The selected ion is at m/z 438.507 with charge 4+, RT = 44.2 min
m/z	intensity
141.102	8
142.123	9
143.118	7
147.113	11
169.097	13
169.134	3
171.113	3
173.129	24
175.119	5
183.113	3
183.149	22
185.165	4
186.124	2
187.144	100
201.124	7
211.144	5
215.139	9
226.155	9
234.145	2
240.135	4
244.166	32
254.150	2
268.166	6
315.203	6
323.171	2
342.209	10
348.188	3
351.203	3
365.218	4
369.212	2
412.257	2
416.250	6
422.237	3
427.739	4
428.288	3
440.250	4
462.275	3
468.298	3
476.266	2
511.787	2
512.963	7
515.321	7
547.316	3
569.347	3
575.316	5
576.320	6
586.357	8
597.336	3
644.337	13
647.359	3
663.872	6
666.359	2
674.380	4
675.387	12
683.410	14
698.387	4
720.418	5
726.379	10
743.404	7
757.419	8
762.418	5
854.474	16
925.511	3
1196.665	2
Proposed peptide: TIPITREEKPAVTAPK - 99%
Theoretical neutral mass: 1749.9989 Da; Explained intensity: 68%; Protein match: Alpha-crystallin B chain (CRYAB, F6SYI2)
Peak labels: [(141.102, "internal-PA-28"), (143.118, "internal-AV-28"), (147.113, "y1"), (169.097, "internal-PA"), (171.113, "internal-AV"), (173.129, "internal-VT-28"), (183.113, "internal-VT-18"), (183.149, "internal-IP-28"), (187.144, "a2"), (201.124, "internal-VT"), (211.144, "internal-IP"), (215.139, "b2"), (226.155, "y2-18"), (244.166, "y2"), (268.166, "internal-PAV"), (315.203, "y3"), (342.209, "y7^2"), (369.212, "internal-PAVT"), (416.250, "y4"), (440.250, "internal-PAVTA"), (512.963, "y14^3"), (515.321, "y5"), (586.357, "y6"), (597.336, "internal-PITRE"), (663.872, "y12^2"), (683.410, "y7"), (720.418, "y13^2"), (726.379, "internal-PITREE")]

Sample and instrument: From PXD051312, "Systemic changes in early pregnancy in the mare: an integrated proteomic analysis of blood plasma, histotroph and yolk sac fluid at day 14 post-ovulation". The sample was taken from Equus caballus. Peptides were generated by digestion with trypsin. Fragmentation used: HCD.